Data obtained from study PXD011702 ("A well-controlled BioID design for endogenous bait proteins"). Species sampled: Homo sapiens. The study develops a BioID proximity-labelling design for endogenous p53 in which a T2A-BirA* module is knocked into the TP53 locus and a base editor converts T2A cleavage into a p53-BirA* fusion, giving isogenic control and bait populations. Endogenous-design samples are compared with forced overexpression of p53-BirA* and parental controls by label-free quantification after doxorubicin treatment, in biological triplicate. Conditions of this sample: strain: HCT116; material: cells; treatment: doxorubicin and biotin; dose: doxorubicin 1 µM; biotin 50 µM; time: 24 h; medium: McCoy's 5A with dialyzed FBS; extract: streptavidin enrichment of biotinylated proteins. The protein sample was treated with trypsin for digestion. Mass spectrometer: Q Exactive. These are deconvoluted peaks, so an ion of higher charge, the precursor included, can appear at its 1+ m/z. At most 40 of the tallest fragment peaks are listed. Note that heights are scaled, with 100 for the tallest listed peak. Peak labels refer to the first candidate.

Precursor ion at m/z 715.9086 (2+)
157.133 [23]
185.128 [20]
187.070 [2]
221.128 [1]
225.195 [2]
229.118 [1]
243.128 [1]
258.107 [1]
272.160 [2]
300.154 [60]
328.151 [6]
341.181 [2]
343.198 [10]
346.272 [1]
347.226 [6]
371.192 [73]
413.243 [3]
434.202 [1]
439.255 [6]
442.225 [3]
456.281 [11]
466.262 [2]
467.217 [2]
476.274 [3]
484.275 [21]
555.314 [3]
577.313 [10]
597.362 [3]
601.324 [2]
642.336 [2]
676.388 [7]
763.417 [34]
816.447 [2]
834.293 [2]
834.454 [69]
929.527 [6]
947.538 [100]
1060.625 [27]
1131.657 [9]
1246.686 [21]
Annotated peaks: 1131.657 (y9), 1246.686 (y10), 185.128 (b2), 300.154 (b3), 413.243 (b4), 157.133 (a2), 272.160 (a3), 343.198 (internal-LTQ)
Peptide call: ALDLTQWLMVLK
Posterior probability: 90%
Alternatives: none close
Mods: none | Elemental formula: C67H111N15O17S | Theoretical neutral mass: 1429.8003 Da | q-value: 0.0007 | Protein: Sarcoplasmic/endoplasmic reticulum calcium ATPase 1 (ATP2A1, O14983) | Location: 961-972 | Taxon: Homo sapiens | Precursor neutral mass: 1429.803 Da | Residues whose order the peaks leave open: A1-L2, T5-K12